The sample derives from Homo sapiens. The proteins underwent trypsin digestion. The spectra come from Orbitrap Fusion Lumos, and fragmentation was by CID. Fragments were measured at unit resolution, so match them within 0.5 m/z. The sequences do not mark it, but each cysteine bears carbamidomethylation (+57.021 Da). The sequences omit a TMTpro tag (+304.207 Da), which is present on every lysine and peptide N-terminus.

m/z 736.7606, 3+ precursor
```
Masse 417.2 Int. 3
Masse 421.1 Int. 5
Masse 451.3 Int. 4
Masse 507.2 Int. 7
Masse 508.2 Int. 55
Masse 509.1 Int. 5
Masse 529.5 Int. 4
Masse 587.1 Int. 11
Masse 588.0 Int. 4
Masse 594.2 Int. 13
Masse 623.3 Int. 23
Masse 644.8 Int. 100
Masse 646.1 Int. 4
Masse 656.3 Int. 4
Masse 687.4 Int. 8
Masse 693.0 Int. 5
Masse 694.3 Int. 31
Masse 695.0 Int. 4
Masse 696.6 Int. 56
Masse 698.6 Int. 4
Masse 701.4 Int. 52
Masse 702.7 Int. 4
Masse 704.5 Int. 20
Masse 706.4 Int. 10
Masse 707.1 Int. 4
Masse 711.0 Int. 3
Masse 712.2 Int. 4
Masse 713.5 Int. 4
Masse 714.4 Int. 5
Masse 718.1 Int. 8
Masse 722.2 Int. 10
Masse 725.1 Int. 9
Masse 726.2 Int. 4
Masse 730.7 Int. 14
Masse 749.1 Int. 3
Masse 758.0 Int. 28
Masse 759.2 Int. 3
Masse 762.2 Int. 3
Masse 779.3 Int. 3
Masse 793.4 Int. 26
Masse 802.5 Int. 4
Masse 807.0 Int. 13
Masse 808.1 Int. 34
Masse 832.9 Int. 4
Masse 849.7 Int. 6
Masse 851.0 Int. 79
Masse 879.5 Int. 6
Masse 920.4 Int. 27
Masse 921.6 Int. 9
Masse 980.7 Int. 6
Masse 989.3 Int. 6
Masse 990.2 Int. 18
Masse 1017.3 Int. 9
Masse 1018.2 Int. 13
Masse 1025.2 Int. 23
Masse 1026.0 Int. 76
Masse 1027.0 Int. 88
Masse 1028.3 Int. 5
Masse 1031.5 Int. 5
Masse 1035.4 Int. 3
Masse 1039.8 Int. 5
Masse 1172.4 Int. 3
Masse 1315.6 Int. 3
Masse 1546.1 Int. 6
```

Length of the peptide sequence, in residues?
Residue count: 12.

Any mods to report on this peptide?
No modifications to list.

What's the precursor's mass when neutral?
2207.260 Da, where the mass equals 3 times (m/z − 1.00728).

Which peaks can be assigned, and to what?
508.2 = y2, 623.3 = y3, 694.3 = y4, 920.4 = y6, 1035.4 = y7, 808.1 = y9++, 594.2 = b3, 587.1 = b5++, 644.8 = b6++, 701.4 = b7++, 758.0 = b8++, 793.4 = b9++, 851.0 = b10++, 879.5 = b11++, 730.7 = prec-H2O+++, 509.1 = y2 M+1

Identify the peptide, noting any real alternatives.
SSDKFDIIADGK
ID confidence: very strong

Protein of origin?
Titin (TTN, Q8WZ42), residues 12453 to 12464.

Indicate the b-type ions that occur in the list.
b3, b5, b6, b7, b8, b9, b10 and b11.

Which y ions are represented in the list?
y2, y3, y4, y6, y7 and y9.